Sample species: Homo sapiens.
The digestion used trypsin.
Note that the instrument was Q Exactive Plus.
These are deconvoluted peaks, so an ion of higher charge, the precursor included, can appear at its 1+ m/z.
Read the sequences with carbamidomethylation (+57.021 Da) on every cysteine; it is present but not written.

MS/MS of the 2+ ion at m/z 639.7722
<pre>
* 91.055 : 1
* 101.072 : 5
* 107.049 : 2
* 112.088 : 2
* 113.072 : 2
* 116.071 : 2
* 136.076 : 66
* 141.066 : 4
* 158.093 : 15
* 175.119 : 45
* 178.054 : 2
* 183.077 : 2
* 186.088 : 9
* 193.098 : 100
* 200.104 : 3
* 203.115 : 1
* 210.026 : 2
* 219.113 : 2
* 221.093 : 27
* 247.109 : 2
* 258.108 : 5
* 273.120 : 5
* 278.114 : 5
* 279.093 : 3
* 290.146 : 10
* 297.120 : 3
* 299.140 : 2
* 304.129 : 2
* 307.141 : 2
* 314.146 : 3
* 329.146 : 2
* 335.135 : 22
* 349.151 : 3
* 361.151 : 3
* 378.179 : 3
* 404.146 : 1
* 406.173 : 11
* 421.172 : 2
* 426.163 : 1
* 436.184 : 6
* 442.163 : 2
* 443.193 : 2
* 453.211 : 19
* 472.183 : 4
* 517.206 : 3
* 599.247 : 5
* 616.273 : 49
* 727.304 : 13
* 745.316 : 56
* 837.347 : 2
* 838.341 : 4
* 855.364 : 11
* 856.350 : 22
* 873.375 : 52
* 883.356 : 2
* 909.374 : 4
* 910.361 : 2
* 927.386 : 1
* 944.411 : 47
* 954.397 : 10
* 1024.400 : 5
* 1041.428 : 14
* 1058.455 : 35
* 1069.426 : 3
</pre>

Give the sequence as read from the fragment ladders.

With m/z 639.7722 and charge 2+, the precursor has a neutral mass of 1277.530 Da.

y series, reading in from the C-terminus, initial value water plus a proton (19.018):
y1 175.119: +156.101 = R
y2 290.146: +115.027 = D
y3 453.211: +163.065 = Y
y4 616.273: +163.062 = Y
y5 745.316: +129.043 = E
y6 873.375: +128.059 = Q
y7 944.411: +71.036 = A
y8 1058.455: +114.044 = N
Delta (MH+ - last y): 220.08 = a gap, perhaps G + Y

b ladder, read from the N-terminal end, beginning with a proton (1.007):
b2 221.093: +220.086 = a gap, perhaps G + Y
b3 335.135: +114.042 = N
b4 406.173: +71.038 = A

These singly charged ions give only part of the sequence: {220.086}NAQEYYDR.

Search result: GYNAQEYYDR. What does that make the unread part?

220.086 = GY (calculated 220.085)
Peptide mass: 1277.531 Da (calculated).

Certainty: almost certain, 99%
Matched peaks:
immonium Q	101.07
immonium R-17	112.09
immonium Y	136.08
y(1)-17	158.09
y(1)	175.12
int(NA)	186.09
a(2)	193.10
int(AQ)	200.10
b(2)	221.09
int(QE)	258.11
y(2)-17	273.12
int(YN)	278.11
y(2)	290.15
a(3)	307.14
int(NAQ)	314.15
int(AQE)	329.15
b(3)	335.14
int(YNA)	349.15
a(4)	378.18
b(4)	406.17
int(QEY)	421.17
y(3)-17	436.18
int(YYD)	442.16
y(3)	453.21
b(5)-17	517.21
y(4)-17	599.25
y(4)	616.27
y(5)-18	727.30
y(5)	745.32
y(6)-18	855.36
y(6)-17	856.35
y(6)	873.38
y(7)-17	927.39
y(7)	944.41
y(8)-17	1041.43
y(8)	1058.46